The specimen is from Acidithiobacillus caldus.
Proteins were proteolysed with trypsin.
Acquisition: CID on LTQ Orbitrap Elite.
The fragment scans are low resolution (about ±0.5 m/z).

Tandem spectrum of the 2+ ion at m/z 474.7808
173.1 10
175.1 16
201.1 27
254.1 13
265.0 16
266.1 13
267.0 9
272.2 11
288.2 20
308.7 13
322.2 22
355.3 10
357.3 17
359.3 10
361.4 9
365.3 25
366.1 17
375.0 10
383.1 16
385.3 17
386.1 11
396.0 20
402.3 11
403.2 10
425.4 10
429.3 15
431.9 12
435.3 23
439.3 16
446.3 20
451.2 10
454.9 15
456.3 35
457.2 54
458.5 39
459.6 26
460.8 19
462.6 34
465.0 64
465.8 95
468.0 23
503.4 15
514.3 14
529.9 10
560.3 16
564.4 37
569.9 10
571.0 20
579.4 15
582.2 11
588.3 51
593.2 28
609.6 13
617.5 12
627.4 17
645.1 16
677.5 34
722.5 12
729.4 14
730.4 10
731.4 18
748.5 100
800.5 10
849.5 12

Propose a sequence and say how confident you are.
VTALELFR 99%

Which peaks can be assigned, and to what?
173.1: a2
175.1: y1
201.1: b2
254.1: b3-H2O
272.2: b3
322.2: y2
385.3: b4
435.3: y3
465.8: p-H2O 2+
514.3: b5
564.4: y4
627.4: b6
677.5: y5
748.5: y6
849.5: y7

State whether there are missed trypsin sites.
There are none.